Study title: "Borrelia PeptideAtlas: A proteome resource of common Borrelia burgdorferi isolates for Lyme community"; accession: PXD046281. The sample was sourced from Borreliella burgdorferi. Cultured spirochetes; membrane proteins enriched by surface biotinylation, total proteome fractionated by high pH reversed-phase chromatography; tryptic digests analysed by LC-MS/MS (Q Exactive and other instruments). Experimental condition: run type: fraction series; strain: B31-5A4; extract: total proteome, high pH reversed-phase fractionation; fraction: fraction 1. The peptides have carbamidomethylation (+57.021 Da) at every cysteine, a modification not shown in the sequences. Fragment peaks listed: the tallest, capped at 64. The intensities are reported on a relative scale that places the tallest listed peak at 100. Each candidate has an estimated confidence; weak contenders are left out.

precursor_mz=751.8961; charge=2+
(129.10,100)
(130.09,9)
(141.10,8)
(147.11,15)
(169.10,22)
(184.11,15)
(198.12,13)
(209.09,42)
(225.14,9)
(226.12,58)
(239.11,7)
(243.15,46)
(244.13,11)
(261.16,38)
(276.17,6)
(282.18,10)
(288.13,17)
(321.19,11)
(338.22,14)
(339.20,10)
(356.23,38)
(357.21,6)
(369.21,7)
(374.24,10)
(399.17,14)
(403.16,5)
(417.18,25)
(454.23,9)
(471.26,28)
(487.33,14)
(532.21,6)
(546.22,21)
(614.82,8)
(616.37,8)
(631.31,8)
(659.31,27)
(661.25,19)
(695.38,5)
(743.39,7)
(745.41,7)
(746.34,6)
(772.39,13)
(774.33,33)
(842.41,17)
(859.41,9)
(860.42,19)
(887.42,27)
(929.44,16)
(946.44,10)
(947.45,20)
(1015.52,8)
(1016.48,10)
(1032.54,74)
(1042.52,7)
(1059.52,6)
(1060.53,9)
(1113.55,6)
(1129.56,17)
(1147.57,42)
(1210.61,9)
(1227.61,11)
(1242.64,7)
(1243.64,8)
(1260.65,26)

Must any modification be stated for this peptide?
Yes. What should be reported: acetylation on the N-terminus and deamidation on N10.

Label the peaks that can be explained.
y1-H2O 129.10; y1-NH3 130.09; y1 147.11; int. FLI 374.24; y5 659.31; prec-NH3++ 743.39; y6 772.39; y8-NH3 1015.52; y8 1032.54; y9-H2O 1129.56; y9 1147.57; y10-H2O 1242.64; y10-NH3 1243.64; y10 1260.65

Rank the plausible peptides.
[Acetyl]-ISLDFLIPHN[Deamidated]YK
Probability: 99%

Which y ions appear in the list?
y1, y5, y6, y8, y9 and y10.

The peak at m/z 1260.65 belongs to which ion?
The signal at m/z 1260.65 is annotated y10: the last 10 residues (LDFLIPHNYK), charge 1+.